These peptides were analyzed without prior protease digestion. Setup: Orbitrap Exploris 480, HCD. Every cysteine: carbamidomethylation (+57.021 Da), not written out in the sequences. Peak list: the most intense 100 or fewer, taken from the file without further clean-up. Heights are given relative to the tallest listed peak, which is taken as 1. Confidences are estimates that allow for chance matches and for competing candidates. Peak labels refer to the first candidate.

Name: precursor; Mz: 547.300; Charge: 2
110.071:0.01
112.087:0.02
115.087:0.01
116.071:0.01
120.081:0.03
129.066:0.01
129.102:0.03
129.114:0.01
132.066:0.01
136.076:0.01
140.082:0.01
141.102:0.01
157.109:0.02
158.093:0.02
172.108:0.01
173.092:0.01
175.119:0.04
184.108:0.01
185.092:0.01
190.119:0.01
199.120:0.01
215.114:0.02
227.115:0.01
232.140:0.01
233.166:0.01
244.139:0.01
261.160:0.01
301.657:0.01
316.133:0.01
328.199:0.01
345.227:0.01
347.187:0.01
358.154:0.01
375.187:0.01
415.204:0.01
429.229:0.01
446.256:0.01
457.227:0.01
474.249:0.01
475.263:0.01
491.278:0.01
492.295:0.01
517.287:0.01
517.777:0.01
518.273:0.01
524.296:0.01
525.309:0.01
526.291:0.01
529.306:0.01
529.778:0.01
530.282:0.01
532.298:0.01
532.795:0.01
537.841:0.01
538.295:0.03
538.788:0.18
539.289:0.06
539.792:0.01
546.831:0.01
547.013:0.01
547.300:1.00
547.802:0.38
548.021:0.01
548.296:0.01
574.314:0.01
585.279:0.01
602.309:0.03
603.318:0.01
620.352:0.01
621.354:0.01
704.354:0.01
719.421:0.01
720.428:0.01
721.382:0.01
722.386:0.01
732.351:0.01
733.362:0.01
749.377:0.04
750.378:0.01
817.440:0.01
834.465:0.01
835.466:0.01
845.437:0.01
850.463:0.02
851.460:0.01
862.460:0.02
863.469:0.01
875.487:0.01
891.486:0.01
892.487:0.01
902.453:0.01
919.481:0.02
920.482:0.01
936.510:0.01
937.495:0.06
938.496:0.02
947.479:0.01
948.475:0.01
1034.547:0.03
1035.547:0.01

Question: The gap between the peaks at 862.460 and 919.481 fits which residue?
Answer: A gap of 57.021 fits glycine (G), residue mass 57.021.

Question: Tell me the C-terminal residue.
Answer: R = arginine.

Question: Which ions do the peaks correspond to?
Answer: precursor(2+) (547.300) | precursor(2+) M+1 (547.802) | precursor-NH3(2+) (538.788) | y8 (937.495) | precursor-NH3(2+) M+1 (539.289) | y1 (175.119) | b6 (749.377) | b5 (602.309) | immonium F (120.081) | precursor-H2O(2+) (538.295) | b8 (919.481) | y2-NH3 (215.114) | y7 (850.463) | immonium R-NH3 (112.087) | b7 (862.460) | y8 M+1 (938.496) | y1-H2O (157.109) | y1-NH3 (158.093) | a7 (834.465) | a6 (721.382) | y6 (719.421) | b8 M+1 (920.482) | y5 (620.352) | b4 (474.249) | b6-NH3 (732.351) | y2 (232.140) | b6 M+1 (750.378) | b5(2+) (301.657) | y4 (492.295) | y3-NH3 (328.199) | b5 M+1 (603.318) | b5-NH3 (585.279) | a8 (891.486) | b2-NH3 (227.115) | y7 M+1 (851.460) | b7 M+1 (863.469) | b7-NH3 (845.437) | a7 M+1 (835.466) | b2 (244.139) | y3 (345.227) | b8-NH3 (902.453) | internal FI-CO (233.166) | y5 M+1 (621.354) | internal FI (261.160) | a6 M+1 (722.386) | a4 (446.256) | a5 (574.314) | a3 (347.187) | precursor-NH3(2+) M+2 (539.792) | y6 M+1 (720.428) | y4-NH3 (475.263) | b4-NH3 (457.227) | b3-NH3 (358.154) | a8 M+1 (892.487) | a1 (129.114)

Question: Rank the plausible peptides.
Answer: {"RSMVQFIGR": "99%"}